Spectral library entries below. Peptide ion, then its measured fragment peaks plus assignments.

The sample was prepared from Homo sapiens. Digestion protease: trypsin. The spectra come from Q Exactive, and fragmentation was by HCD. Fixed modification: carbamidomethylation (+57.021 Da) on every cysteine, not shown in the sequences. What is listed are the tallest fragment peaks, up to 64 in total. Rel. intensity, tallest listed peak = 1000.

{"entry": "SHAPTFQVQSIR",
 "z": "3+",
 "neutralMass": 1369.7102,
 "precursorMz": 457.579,
 "x": [128.107, 129.066, 129.103, 130.065, 136.076, 143.118, 147.112, 155.118, 158.093, 159.092, 165.102, 167.093, 169.134, 173.129, 175.119, 183.113, 187.108, 187.144, 197.129, 201.124, 215.139, 224.619, 225.099, 228.136, 240.135, 243.145, 247.108, 247.131, 265.119, 276.135, 278.125, 288.203, 296.136, 298.152, 307.159, 312.151, 321.157, 334.151, 338.184, 356.707, 358.210, 363.204, 375.236, 474.239, 476.223, 485.287, 486.266, 494.236, 503.294, 519.770, 585.331, 602.363, 613.306, 623.293, 635.346, 641.304, 655.321, 658.331, 713.395, 730.423, 733.418, 769.361, 790.433, 927.497],
 "rel_int": [65, 121, 334, 94, 323, 63, 91, 58, 141, 89, 80, 193, 65, 258, 646, 166, 65, 167, 69, 160, 81, 70, 504, 78, 77, 69, 70, 62, 82, 62, 80, 99, 713, 61, 86, 133, 84, 107, 67, 82, 70, 59, 503, 65, 345, 100, 214, 517, 1000, 73, 68, 790, 86, 150, 79, 210, 94, 74, 293, 224, 213, 232, 81, 63],
 "assignment": ["", "", "", "", "", "", "", "", "y1-NH3", "", "", "", "", "int SI-CO", "y1", "int SI-H2O", "", "", "", "int SI", "", "", "b2", "int QV", "", "y4-H2O²⁺", "", "", "", "int FQ", "b3-H2O", "y2", "b3", "", "", "b6-H2O²⁺", "b6²⁺", "", "", "y6-H2O²⁺", "y3-NH3", "", "y3", "int PTFQ", "b5-H2O", "y4-H2O", "y4-NH3", "b5", "y4", "", "y5-NH3", "y5", "a6", "b6-H2O", "", "b6", "", "", "y6-NH3", "y6", "", "b7", "", ""]}
ID confidence: 0.99